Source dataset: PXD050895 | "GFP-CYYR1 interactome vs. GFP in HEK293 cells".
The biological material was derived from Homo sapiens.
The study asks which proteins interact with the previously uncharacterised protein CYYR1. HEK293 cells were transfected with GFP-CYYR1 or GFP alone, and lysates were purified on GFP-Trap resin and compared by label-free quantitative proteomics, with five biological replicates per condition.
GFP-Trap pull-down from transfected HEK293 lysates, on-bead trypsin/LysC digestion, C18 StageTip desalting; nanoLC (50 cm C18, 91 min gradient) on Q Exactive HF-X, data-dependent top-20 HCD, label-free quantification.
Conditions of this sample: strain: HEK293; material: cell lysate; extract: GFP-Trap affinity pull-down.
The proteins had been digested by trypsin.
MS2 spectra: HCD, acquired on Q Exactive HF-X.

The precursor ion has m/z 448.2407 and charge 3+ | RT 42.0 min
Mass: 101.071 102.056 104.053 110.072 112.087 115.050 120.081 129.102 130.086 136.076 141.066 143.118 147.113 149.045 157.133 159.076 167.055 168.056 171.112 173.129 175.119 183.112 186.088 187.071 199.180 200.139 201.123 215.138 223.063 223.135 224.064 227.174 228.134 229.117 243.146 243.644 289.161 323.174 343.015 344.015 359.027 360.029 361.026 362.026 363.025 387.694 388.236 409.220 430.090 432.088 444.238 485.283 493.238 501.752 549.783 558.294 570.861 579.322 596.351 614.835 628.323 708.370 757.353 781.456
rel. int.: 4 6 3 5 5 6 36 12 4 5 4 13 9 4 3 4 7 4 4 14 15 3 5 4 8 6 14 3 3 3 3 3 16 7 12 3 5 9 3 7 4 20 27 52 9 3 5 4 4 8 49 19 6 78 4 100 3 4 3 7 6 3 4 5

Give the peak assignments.
* 102.056 = E immonium
* 112.087 = R-NH3 immonium
* 115.050 = b2+
* 143.118 = internal GI-CO
* 171.112 = internal GI
* 175.119 = y1+
* 199.180 = internal II-CO
* 200.139 = a3+
* 201.123 = internal ID-CO
* 223.135 = y3++
* 227.174 = internal II
* 228.134 = b3+
* 229.117 = internal ID
* 289.161 = y2+
* 323.174 = y5++
* 387.694 = y6++
* 444.238 = y7++
* 493.238 = y8-NH3++
* 501.752 = y8++
* 549.783 = y9-NH3++
* 558.294 = y9++
* 614.835 = y10++
* 757.353 = y6-NH3+

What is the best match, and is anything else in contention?
GGIIDLEAERNR 0.99

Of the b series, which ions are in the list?
b2 and b3.

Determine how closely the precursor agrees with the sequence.
Against the calculated m/z of 448.2406, the error is +0.1 ppm.

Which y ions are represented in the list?
y1, y2, y3, y5, y6, y7, y8, y9 and y10.

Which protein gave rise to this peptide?
E3 ubiquitin-protein ligase RNF25 (RNF25, Q96BH1), residues 249 to 260.